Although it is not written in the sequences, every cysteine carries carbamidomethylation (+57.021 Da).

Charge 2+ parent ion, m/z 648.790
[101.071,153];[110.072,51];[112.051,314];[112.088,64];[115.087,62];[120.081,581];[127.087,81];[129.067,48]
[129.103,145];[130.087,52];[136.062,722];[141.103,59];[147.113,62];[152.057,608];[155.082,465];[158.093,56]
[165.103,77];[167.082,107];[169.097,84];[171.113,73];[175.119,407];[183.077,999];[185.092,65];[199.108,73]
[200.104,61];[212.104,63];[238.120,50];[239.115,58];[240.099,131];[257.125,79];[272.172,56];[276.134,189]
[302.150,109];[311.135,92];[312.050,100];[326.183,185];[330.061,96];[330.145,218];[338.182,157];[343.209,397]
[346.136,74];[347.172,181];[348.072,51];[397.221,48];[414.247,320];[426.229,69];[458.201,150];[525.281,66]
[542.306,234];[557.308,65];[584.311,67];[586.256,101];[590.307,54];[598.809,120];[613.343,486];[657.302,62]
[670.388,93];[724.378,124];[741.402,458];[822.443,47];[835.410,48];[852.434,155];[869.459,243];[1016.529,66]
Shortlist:
* [+42.0106]-S[+79.9663]AFQQAQAPAR | 99%
PTMs: acetylation on the N-terminus and phosphorylation on S1
Theoretical neutral mass: 1295.5660 Da
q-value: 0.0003
From protein: Eukaryotic translation initiation factor 3 subunit L (NCU06279, Q7SB62)
Location: 2-12
Organism: Neurospora crassa
Measured neutral mass: 1295.565 Da
Assignments: b2-H3PO4 (183.077); immonium F (120.081); y6 (613.343); y7 (741.402); y1 (175.119); y3 (343.209); y4 (414.247); y8 (869.459); y5 (542.306); b3-H3PO4 (330.145); FQ internal (276.134); y3-NH3 (326.183); AFQ internal (347.172); y8-NH3 (852.434); immonium Q (101.071); b4-H3PO4 (458.201); y7-NH3 (724.378); AP internal (169.097); QQ internal (257.125); y9 (1016.529); y5-NH3 (525.281); immonium R-NH3 (112.088); b6-H3PO4 (657.302); QA internal (200.104); AP-CO internal (141.103); y1-NH3 (158.093); y4-NH3 (397.221)

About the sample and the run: Sampled organism(s): Neurospora crassa. Sample details: strain: FGSC 2489; genotype: wild type; medium: Vogel's salts, pre-grown on 2% sucrose; treatment: D-glucose; dose: 2 mM; time: 2 minute; extract: IMAC phosphopeptide enrichment. Proteins were digested with trypsin. For these measurements the instrument was Q Exactive.